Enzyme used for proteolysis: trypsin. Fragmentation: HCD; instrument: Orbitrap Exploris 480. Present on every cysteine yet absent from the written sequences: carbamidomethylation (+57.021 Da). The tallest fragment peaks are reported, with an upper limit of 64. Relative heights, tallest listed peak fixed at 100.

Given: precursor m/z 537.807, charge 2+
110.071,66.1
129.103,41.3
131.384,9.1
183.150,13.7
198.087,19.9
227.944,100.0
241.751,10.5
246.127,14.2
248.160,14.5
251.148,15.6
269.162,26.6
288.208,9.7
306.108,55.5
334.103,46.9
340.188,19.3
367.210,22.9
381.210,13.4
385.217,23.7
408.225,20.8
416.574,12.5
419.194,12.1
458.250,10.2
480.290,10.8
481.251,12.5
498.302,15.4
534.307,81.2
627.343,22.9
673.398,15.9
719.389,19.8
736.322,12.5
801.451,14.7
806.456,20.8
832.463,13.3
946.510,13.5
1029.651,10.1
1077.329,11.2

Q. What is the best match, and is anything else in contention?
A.
#1 KNLGQPPAHL | 99%

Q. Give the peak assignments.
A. H immonium (110.071), y2 (269.162), y8-NH3²⁺ (408.225), y5 (534.307), y7 (719.389), b8 (806.456), y8 (832.463), y9 (946.510)

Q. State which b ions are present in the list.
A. b8.